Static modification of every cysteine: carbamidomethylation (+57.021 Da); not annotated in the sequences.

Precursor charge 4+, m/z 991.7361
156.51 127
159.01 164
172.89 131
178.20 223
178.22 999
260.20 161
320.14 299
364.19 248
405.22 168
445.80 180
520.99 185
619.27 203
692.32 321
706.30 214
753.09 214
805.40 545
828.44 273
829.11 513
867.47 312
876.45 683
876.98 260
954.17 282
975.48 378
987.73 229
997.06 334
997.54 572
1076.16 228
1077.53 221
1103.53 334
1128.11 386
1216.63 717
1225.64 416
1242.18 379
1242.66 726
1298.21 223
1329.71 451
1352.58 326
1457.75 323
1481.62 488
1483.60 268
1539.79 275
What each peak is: y2 +IK (260.20), y10 (1225.64), y16^2+ (997.06), y18^2+ +YV (1128.11), y20^2+ +PM (1242.18), y20^3+ (828.44), b3 +[-17.0265]-QAH (320.14), b6 +LCV (692.32), b7 +L (805.40), b8 +A (876.45), b10 +SN (1077.53), b11^2+ +C (619.27), b12 +D (1352.58), b13 +E (1481.62), y15-17^2+ (867.47)
Top candidate: [-17.0265]-QAHLCVLASNCDEPMYVK[+114.0429]LVEALCAEHQINLIK
Conf.: 0.90
Lower-ranked matches: nothing close
Modifications: cyclisation to pyroglutamate on the N-terminus and a diglycine remnant of ubiquitin on K18
Mass error: +0.0 ppm
Bond coverage: 12 of 32
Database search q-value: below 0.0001
Protein match: Small ribosomal subunit protein eS12 (RPS12, P25398)
Taxon: Homo sapiens
Precursor neutral mass: 3962.915 Da
Stretches of unproven order: Q1-H3, L4-V6, S9-N10, P14-M15, Y16-V17, K18-L23, C24-L31, I32-K33

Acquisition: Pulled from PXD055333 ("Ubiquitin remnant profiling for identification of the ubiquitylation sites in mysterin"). Sample organism: Homo sapiens. The sample: strain: HEK293T; material: cells; genotype: mysterin RING finger mutant (H4014N) overexpression; extract: K-ε-GG ubiquitin remnant peptide enrichment. Enzyme: trypsin. The mass spectrometer used was Orbitrap Fusion Lumos, with HCD as the fragmentation method.